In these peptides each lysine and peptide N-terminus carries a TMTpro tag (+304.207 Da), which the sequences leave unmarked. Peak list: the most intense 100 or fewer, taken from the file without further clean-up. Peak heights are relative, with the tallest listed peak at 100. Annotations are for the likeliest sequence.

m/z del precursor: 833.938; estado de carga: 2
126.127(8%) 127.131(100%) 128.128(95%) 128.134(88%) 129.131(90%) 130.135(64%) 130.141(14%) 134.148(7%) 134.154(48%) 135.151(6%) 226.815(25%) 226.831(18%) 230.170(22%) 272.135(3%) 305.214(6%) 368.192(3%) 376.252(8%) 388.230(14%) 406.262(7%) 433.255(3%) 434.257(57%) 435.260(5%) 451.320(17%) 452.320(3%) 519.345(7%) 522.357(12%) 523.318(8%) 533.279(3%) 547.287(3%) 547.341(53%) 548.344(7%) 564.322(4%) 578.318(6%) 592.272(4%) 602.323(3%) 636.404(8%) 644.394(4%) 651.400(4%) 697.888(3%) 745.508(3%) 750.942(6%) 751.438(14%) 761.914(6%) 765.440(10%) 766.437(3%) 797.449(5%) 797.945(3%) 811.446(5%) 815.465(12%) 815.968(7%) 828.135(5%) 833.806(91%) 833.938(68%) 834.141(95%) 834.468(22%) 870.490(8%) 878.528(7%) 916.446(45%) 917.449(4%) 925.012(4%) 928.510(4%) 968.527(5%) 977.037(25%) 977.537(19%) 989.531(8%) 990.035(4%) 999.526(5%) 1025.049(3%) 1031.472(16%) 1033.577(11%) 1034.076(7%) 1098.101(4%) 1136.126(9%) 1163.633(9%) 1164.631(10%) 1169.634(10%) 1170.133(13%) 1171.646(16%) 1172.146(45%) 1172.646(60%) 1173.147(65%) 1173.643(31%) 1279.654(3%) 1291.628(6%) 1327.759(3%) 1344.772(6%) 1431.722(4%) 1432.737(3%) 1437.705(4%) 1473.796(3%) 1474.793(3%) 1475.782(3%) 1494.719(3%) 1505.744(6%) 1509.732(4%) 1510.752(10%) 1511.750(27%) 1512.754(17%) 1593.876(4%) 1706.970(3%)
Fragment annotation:
| m/z | ion |
|---|---|
| 388.230 | y3 |
| 602.323 | y5 |
| 916.446 | y8 |
| 1031.472 | y9 |
| 1291.628 | y11 |
| 376.252 | b1 |
| 523.318 | b2 |
| 636.404 | b3 |
| 751.438 | b4 |
| 1164.631 | b8 |
| 1279.654 | b9 |
| 272.135 | y2-NH3 |
| 833.938 | parent^2+ |
| 305.214 | intact tag |
| 126.127 | reporter |
| 127.131 | reporter |
| 128.128 | reporter |
| 128.134 | reporter |
| 129.131 | reporter |
| 130.135 | reporter |
| 130.141 | reporter |
| 134.148 | reporter |
| 134.154 | reporter |
| 135.151 | reporter |
| 917.449 | y8 M+1 |
Possible sequences:
1. AFIN(+0.98)GQEVDVNR, 99%
Modifications: deamidation on N4
Explained intensity: 42%
Bonds covered: 7 of 11
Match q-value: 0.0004
Measured neutral mass: 1665.861 Da

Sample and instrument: The peptides come from proteins digested with trypsin. Tandem mass spectra were obtained on Orbitrap Fusion Lumos.